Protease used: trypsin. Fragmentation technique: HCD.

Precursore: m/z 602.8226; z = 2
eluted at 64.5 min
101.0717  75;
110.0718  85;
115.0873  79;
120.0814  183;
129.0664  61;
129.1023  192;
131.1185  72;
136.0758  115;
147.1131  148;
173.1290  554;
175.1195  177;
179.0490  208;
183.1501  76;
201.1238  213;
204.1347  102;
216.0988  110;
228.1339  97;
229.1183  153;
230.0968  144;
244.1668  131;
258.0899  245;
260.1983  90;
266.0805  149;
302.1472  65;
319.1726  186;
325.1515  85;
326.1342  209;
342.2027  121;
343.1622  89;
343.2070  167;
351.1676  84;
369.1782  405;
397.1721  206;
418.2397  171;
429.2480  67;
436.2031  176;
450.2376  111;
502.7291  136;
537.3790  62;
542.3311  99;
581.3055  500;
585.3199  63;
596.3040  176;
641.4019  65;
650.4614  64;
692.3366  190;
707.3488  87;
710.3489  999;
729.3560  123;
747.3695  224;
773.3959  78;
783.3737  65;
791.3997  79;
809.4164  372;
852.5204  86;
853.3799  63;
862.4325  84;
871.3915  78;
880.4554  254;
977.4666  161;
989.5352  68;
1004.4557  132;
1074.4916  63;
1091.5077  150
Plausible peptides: {"TNSNFVLNAPK": "good, 90%"}
Mods: none; Chemical formula: C53H85N15O17; Calculated monoisotopic mass: 1203.6248 Da; Share of listed intensity explained: 11%; Bond coverage: 6 of 10; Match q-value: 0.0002; Neutral mass: 1203.631 Da
Explained peaks: Imm-F at 120.0814, y1-H2O at 129.1023, y1 at 147.1131, b2 at 216.0988, y2 at 244.1668, y4 at 429.2480, y5 at 542.3311, y6 at 641.4019, y9 at 989.5352